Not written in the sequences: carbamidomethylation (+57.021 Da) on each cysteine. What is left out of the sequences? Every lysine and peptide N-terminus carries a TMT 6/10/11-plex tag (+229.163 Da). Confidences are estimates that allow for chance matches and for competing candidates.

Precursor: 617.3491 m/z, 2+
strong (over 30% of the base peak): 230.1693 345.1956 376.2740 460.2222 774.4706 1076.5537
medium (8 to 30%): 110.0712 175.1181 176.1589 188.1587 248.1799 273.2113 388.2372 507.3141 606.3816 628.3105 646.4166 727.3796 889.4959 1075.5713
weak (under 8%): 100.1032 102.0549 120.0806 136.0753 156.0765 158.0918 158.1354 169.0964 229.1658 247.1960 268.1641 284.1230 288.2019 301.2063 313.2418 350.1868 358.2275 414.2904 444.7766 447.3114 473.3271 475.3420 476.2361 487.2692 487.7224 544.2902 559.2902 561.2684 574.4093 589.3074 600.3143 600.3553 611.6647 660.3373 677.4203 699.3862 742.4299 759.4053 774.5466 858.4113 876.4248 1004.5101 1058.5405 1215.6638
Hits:
1) DN[+0.9840]PAVMK	99%
Calculated monoisotopic mass: 1232.6841 Da | Precursor error: -0.3 ppm | Matched intensity: 60% | Cleavages seen: 6 of 6 | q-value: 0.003 | Order not shown by the fragments: none
What each peak is:
ion	m/z
y1 +K	376.2740
y2 +M	507.3141
y3 +V	606.3816
y4 +A	677.4203
y5 +P	774.4706
y6 +N[+0.9840]	889.4959
b1 +D	345.1956
b2 +N[+0.9840]	460.2222
b4 +PA	628.3105
b5 +V	727.3796
b6 +M	858.4113
a4	600.3143
a5	699.3862
int(PA)	169.0964
int(PAV)	268.1641
int(N[+0.9840]PA)	284.1230
whole tag	230.1693

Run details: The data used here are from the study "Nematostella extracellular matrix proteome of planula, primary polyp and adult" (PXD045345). The sample analysed here came from Nematostella vectensis. Experimental condition: material: decellularized mesoglea (extracellular matrix). Protease: trypsin. Recorded on Q Exactive.